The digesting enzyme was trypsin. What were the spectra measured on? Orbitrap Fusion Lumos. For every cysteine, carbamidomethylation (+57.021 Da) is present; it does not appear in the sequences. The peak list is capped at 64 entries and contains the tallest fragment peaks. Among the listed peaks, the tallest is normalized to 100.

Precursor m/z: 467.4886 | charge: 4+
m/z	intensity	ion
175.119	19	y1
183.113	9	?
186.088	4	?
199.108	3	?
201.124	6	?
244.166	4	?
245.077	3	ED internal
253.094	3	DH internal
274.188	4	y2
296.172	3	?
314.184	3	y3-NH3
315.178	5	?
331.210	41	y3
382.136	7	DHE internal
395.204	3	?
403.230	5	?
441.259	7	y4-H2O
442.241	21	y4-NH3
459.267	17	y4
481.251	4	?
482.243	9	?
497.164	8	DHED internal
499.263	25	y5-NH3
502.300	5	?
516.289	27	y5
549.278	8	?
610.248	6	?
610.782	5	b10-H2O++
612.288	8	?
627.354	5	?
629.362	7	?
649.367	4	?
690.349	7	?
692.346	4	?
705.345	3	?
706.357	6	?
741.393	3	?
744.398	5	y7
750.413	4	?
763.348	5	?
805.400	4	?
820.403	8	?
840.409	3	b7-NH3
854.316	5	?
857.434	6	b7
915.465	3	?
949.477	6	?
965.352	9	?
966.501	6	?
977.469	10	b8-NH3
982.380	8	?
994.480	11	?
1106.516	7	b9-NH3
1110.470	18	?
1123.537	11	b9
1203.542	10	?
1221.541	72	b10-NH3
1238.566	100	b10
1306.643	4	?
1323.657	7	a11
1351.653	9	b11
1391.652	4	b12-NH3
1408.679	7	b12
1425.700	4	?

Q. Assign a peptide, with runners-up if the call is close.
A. KKQEDIDHEDIGQGVR
Probability: 99%
Probable second peptide in the scan: ANTFVGQAK, 2+, precursor 468.25. Ions: 186.09 (b2) | 403.23 (y4) | 502.30 (y5) | 649.37 (y6) | 750.41 (y7)